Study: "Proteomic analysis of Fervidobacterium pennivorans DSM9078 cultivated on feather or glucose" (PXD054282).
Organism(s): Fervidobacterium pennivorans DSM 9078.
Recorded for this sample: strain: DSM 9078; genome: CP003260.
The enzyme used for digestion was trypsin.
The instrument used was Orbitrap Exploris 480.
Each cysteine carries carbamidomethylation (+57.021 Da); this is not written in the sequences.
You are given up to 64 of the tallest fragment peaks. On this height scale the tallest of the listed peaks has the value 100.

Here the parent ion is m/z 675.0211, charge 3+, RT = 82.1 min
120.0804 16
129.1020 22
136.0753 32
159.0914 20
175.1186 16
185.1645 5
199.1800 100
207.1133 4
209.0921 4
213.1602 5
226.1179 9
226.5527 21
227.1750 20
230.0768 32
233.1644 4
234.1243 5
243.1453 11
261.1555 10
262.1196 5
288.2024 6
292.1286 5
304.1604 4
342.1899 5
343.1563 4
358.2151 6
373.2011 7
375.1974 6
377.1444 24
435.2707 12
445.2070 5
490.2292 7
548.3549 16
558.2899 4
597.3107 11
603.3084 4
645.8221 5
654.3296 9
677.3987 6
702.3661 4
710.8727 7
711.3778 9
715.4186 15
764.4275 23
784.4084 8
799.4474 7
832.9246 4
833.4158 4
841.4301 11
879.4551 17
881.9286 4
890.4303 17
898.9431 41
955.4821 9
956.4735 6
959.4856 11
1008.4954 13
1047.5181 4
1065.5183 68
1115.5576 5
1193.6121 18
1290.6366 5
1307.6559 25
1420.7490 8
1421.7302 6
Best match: LIDNFLNKGEDSELFLR
Probability: 99%
Mods: none; Molecular formula: C91H143N23O29; Error: -0.4 ppm; Cleavages seen: 16 of 16; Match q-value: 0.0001; Observed mass: 2022.041 Da
Labelled peaks: y1 175.1186; y2 288.2024; y3 435.2707; y4 548.3549; y5 677.3987; y6 764.4275; y7 879.4551; y8 1008.4954; y9 1065.5183; y10 1193.6121; y10^2+ 597.3107; y11 1307.6559; y11^2+ 654.3296; y12 1420.7490; y12^2+ 710.8727; y13^2+ 784.4084; y14^2+ 841.4301; y15^2+ 898.9431; y16^2+ 955.4821; b2 227.1750; b5 603.3084; y9-H2O 1047.5181; y11-NH3 1290.6366; y11-NH3^2+ 645.8221; y12-NH3^2+ 702.3661; y15-NH3^2+ 890.4303; a2 199.1800; int(DN) 230.0768; int(NF-CO) 234.1243; int(NK) 243.1453; int(NF) 262.1196; int(DNF) 377.1444; int(IDNF) 490.2292; immonium F 120.0804; y12^2+ M+1 711.3778